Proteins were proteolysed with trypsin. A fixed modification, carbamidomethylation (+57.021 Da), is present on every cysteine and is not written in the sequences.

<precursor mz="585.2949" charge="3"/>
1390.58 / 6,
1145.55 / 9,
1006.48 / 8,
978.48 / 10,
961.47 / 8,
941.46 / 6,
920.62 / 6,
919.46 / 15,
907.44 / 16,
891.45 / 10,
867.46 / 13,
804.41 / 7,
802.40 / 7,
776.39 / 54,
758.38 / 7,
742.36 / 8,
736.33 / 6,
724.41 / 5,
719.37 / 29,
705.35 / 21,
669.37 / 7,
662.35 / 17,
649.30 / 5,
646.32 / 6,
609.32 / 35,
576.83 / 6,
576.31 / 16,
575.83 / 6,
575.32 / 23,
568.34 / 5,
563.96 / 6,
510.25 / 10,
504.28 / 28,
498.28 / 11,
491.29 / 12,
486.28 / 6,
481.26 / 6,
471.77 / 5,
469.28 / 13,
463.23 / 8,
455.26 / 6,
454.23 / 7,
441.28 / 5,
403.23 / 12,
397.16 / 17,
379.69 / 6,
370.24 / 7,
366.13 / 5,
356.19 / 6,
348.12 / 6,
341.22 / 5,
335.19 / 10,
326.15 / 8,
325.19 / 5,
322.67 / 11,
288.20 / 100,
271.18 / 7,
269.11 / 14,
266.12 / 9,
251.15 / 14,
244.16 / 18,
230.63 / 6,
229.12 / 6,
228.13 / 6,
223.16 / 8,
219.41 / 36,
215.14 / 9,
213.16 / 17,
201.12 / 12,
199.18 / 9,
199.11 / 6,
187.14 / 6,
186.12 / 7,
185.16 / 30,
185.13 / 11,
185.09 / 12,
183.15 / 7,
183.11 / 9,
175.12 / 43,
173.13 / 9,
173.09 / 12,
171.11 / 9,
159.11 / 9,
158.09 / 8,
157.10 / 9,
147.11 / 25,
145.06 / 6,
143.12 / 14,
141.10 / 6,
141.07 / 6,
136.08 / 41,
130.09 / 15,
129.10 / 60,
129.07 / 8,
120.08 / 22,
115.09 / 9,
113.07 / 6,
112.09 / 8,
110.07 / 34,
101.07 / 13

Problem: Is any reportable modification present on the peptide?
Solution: The answer is no.

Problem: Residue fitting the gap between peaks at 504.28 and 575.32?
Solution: They sit 71.04 apart, and that matches alanine (A) (residue mass 71.04).

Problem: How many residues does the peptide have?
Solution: The peptide is 18 residues long.

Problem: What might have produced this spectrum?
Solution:
#1 VLMHQPSGGAGGSATDIR (0.99)

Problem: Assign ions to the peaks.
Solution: 101.07 [immonium Q], 110.07 [immonium H], 112.09 [immonium R-NH3], 158.09 [y1-NH3], 175.12 [y1], 185.16 [a2], 213.16 [b2], 271.18 [y2-NH3], 288.20 [y2], 322.67 [y6-H2O 2+], 379.69 [y8-H2O 2+], 397.16 [internal MHQ], 403.23 [y3], 454.23 [b9 2+], 481.26 [b4], 504.28 [y4], 510.25 [internal LMHQ], 575.32 [y5], 609.32 [b5], 662.35 [y6], 719.37 [y7], 758.38 [y8-H2O], 776.39 [y8], 907.44 [b9], 961.47 [y11], 978.48 [b10], 1145.55 [y13]

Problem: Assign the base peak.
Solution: m/z 288.20 is assigned as y2, that is, the last 2 residues (IR), charge 1+.

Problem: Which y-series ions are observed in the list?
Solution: y1, y2, y3, y4, y5, y6, y7, y8, y11 and y13.